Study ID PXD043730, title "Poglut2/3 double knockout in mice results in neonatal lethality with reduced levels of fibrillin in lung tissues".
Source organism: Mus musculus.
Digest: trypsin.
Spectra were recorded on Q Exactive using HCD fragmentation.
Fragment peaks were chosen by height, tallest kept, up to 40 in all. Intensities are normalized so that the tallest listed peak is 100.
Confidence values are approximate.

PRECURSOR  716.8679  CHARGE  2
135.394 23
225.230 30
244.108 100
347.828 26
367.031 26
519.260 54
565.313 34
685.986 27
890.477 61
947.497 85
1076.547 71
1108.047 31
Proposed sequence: WGIEGPIDAAFTR
Estimated confidence: fairly high, 90%
Could also be: none found
Mods: none
Molecular formula: C66H97N17O19
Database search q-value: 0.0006
Protein: Vitronectin (Vtn, P29788)
Taxon: Mus musculus
Precursor neutral mass: 1431.721 Da
Termini: one end was not made by the enzyme
Order taken from the database: W1-G2, P6-D8, A9-R13
Fragment matches:
y5 565.313
y8 890.477
y9 947.497
y10 1076.547
b2 244.108